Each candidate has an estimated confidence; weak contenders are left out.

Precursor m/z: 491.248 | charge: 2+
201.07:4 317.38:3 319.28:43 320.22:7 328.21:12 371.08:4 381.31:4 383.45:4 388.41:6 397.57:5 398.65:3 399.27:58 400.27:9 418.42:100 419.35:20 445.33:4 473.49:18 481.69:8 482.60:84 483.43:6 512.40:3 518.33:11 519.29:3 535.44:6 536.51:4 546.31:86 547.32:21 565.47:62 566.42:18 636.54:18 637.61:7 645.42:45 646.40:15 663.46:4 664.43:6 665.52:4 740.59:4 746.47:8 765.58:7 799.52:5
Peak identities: 319.28 y3+ | 328.21 b3-H2O+ | 383.45 y7++ | 399.27 b4-H2O+ | 400.27 b4-H2O+ iso1 | 418.42 y4+ | 419.35 y4+ iso1 | 482.60 prec-H2O++ | 546.31 b5-H2O+ | 547.32 b5-H2O+ iso1 | 565.47 y5+ | 566.42 y5+ iso1 | 636.54 y6+ | 637.61 y6+ iso1 | 645.42 b6-H2O+ | 646.40 b6-H2O+ iso1 | 663.46 b6+ | 746.47 b7-H2O+ | 765.58 y7+
Candidate: ESEAFVTAK
Est. probability: 99%
Mods: none
Molecular formula: C43H68N10O16
Monoisotopic mass: 980.4815 Da
Matched intensity: 84%
Cleavages seen: 5 of 8
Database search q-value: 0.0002

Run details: Sample organism: Selaginella moellendorffii. The sample: run type: fraction series; material: green tissue; extract: native protein extract, size exclusion chromatography; fraction: SEC fraction 03. Peptides were produced with trypsin as the protease. The instrument in this experiment was Orbitrap Fusion Lumos. Fragment tolerance: 0.5 m/z.